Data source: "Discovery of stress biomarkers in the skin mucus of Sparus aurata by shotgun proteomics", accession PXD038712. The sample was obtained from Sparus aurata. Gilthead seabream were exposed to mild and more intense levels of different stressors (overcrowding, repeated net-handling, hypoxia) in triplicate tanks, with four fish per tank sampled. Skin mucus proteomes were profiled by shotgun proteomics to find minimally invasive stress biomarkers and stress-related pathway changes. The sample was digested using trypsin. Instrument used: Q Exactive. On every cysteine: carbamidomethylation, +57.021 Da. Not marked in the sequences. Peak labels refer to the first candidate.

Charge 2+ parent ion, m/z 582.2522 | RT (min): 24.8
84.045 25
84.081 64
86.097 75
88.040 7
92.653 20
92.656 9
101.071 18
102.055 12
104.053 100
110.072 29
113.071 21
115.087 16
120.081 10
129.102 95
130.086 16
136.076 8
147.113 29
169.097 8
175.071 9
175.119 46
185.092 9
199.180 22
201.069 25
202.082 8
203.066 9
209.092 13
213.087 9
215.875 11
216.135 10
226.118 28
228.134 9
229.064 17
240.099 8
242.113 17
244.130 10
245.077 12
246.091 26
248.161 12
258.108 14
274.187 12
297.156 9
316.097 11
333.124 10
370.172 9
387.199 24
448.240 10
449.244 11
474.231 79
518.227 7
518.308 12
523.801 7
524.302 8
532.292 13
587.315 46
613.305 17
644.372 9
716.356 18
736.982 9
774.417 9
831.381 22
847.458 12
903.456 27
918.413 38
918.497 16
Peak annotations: 175.119 [y1], 387.199 [y3], 474.231 [y4], 587.315 [y5], 716.356 [y6], 831.381 [y7], 918.413 [y8], 246.091 [b2], 333.124 [b3], 370.172 [y3-NH3], 229.064 [b2-NH3], 316.097 [b3-NH3], 84.045 [imm(E-H2O)], 86.097 [imm(L/I)], 88.040 [imm(D)], 102.055 [imm(E)], 104.053 [imm(M)]
ID: MNSDEISPDR, probability 99%
Calculated mass: 1162.4925 Da | Mass error: -2.2 ppm | Matched intensity: 43% | Bond coverage: 7 of 9